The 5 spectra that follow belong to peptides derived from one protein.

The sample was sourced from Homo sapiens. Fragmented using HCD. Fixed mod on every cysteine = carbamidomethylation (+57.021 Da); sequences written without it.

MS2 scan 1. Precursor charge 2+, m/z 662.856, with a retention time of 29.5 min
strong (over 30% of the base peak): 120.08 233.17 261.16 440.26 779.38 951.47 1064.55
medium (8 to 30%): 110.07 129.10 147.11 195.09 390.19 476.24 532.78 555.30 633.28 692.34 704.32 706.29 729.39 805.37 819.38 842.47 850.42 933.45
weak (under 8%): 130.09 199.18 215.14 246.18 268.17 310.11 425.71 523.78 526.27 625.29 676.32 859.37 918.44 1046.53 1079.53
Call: FIITASHDGHVK (firm, 99%)
Peak assignments: 147.11 y1, 246.18 y2, 440.26 y4, 555.30 y5, 779.38 y7, 390.19 y7 2+, 850.42 y8, 425.71 y8 2+, 951.47 y9, 476.24 y9 2+, 1064.55 y10, 532.78 y10 2+, 261.16 b2, 1079.53 b10, 129.10 y1-H2O, 130.09 y1-NH3, 933.45 y9-H2O, 1046.53 y10-H2O, 523.78 y10-H2O 2+, 233.17 a2, 195.09 internal GH, 215.14 internal IT, 310.11 internal HDG, 110.07 immonium H, 120.08 immonium F

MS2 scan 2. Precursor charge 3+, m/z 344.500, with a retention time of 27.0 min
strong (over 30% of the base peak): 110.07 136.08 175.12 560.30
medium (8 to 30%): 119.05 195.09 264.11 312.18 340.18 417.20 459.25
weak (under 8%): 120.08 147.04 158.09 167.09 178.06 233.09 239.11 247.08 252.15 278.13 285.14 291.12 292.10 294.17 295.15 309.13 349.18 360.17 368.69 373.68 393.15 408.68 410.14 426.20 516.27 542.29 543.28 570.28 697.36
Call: YNGHTFHR (firm, 99%)
Peak assignments: 175.12 y1, 312.18 y2, 459.25 y3, 560.30 y4, 697.36 y5, 349.18 y5 2+, 158.09 y1-NH3, 294.17 y2-H2O, 295.15 y2-NH3, 542.29 y4-H2O, 340.18 y5-H2O 2+, 368.69 y6-H2O 2+, 426.20 y7-NH3 2+, 167.09 internal GH-CO, 195.09 internal GH, 239.11 internal HT, 285.14 internal FH, 309.13 internal NGH, 110.07 immonium H, 120.08 immonium F, 136.08 immonium Y

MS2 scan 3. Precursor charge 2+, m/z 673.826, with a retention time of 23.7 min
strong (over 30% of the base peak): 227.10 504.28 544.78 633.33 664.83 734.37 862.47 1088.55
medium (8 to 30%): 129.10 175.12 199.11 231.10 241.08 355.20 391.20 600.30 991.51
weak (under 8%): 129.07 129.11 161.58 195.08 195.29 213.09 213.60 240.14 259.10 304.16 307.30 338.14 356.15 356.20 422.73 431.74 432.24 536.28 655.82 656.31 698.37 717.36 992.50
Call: EEPEKTELSER (firm, 99%)
Peak assignments: 175.12 y1, 304.16 y2, 391.20 y3, 504.28 y4, 633.33 y5, 734.37 y6, 862.47 y7, 431.74 y7 2+, 991.51 y8, 1088.55 y9, 544.78 y9 2+, 259.10 b2, 356.15 b3, 422.73 y7-H2O 2+, 600.30 y10-H2O 2+, 241.08 b2-H2O, 338.14 b3-H2O, 231.10 a2, 664.83 precursor-H2O 2+, 199.11 internal EP-CO, 227.10 internal EP, 355.20 internal PEK, 698.37 internal PEKTEL

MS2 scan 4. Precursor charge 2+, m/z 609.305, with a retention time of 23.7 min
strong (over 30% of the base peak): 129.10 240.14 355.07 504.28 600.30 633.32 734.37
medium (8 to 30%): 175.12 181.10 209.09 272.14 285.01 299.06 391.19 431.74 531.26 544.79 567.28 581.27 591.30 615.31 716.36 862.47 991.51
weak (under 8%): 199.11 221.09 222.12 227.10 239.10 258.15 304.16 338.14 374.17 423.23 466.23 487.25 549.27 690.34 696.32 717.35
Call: EPEKTELSER (firm, 99%)
Peak assignments: 175.12 y1, 304.16 y2, 391.19 y3, 504.28 y4, 633.32 y5, 734.37 y6, 862.47 y7, 431.74 y7 2+, 991.51 y8, 544.79 y9 2+, 227.10 b2, 374.17 y3-NH3, 487.25 y4-NH3, 615.31 y5-H2O, 716.36 y6-H2O, 423.23 y7-NH3 2+, 209.09 b2-H2O, 338.14 b3-H2O, 466.23 b4-H2O, 567.28 b5-H2O, 696.32 b6-H2O, 199.11 a2, 600.30 precursor-H2O 2+, 240.14 internal EK-H2O, 258.15 internal EK

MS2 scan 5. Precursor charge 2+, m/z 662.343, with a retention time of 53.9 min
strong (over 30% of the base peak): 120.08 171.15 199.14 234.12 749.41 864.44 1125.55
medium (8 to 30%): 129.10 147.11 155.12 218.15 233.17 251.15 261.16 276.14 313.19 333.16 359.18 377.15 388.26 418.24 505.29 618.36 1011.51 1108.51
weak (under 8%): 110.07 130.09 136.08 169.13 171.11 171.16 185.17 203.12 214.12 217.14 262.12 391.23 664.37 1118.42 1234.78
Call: VVNFDMINMLK (firm, 99%)
Peak assignments: 147.11 y1, 391.23 y3, 505.29 y4, 618.36 y5, 749.41 y6, 864.44 y7, 1011.51 y8, 1125.55 y9, 199.14 b2, 313.19 b3, 129.10 y1-H2O, 130.09 y1-NH3, 1108.51 y9-NH3, 171.15 a2, 214.12 internal VN, 234.12 internal NF-CO, 262.12 internal NF, 359.18 internal MIN, 377.15 internal NFD, 120.08 immonium F

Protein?
Peptidylprolyl isomerase domain and WD repeat-containing protein 1 (PPWD1, Q96BP3).

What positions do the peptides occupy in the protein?
EEPEKTELSER (20-30), EPEKTELSER (21-30), FIITASHDGHVK (103-114), VVNFDMINMLK (162-172), YNGHTFHR (528-535).

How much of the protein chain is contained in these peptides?
7% (42 of 646 residues).